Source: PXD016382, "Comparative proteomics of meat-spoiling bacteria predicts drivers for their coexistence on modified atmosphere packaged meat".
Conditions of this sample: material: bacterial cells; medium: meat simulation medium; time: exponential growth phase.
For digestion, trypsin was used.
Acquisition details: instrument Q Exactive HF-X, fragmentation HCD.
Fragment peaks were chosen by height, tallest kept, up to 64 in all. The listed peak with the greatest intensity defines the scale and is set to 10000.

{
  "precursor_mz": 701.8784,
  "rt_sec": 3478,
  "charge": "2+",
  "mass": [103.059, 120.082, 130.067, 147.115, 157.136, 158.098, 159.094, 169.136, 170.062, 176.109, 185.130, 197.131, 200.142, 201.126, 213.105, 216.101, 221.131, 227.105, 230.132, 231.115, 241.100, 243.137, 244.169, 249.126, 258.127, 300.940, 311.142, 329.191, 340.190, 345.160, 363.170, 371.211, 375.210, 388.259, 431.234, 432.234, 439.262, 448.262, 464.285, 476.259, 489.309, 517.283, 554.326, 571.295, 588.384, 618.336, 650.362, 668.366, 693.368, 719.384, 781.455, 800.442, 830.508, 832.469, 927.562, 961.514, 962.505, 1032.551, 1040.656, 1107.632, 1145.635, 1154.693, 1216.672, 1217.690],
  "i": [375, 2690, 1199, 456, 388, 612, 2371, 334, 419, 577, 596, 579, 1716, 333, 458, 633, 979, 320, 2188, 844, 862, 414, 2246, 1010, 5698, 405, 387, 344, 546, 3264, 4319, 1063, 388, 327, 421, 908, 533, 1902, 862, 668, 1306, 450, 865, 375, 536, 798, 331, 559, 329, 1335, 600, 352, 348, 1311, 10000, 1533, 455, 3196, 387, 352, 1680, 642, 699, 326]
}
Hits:
#1 WAIAELTSVGMPK	90%
Mods: none | Monoisotopic mass: 1401.7326 Da | Precursor error: +6.9 ppm | Explained intensity: 36% | Cleavages seen: 11 of 12 | Protein: Release factor glutamine methyltransferase (prmC, A0ABP2B7T2) | Protein positions: 59-71 | Protein's organism: Leuconostoc gasicomitatum | Neutral mass: 1401.742 Da | Order not shown by the fragments: S8-V9
Assigned peaks: 147.115 [y1] | 159.094 [imm. W] | 230.132 [a2] | 244.169 [y2] | 258.127 [b2] | 371.211 [b3] | 375.210 [y3] | 432.234 [y4] | 571.295 [b5] | 618.336 [y6] | 693.368 [prec-NH3++] | 719.384 [y7] | 832.469 [y8] | 961.514 [y9] | 1032.551 [y10] | 1145.635 [y11] | 1216.672 [y12]
Apparently also in the isolation window: FTNIPELVTQLK (2+, m/z 701.91): 249.126 [b2] | 363.170 [b3] | 388.259 [y3] | 476.259 [b4] | 489.309 [y4] | 830.508 [y7] | 927.562 [y8] | 1154.693 [y10]